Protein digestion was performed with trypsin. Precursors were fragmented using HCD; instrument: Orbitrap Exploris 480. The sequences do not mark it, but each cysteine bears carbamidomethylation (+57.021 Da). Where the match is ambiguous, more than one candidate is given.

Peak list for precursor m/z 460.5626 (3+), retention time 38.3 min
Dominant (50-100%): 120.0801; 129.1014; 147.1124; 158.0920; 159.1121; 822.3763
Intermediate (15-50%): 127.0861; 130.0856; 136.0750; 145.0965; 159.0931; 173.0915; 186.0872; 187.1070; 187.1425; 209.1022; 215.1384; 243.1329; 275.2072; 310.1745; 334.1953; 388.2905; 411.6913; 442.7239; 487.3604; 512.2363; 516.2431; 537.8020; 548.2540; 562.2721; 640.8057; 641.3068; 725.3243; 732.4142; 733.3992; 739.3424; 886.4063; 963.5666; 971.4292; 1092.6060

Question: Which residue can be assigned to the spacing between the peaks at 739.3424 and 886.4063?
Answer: The match is phenylalanine (F): gap 147.0639, residue mass 147.0684.

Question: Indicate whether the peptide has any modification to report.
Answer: No reportable modification.

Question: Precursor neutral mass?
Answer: (m/z − 1.00728) × 3 = 1378.666 Da.

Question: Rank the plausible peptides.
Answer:
1) VSVAHFWNEYK (99%)

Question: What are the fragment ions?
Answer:
m/z 120.0801: F immonium
m/z 129.1014: y1-H2O
m/z 130.0856: y1-NH3
m/z 136.0750: Y immonium
m/z 147.1124: y1
m/z 159.0931: W immonium
m/z 159.1121: a2
m/z 187.1070: b2
m/z 310.1745: y2
m/z 512.2363: y7 2+
m/z 640.8057: y10 2+
m/z 641.3068: y10 2+ isotope
m/z 739.3424: y5
m/z 886.4063: y6

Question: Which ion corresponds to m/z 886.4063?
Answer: Peak at m/z 886.4063, assigned y6: the last 6 residues (FWNEYK), charge 1+.

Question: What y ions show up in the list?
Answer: y1, y2, y5, y6, y7 and y10.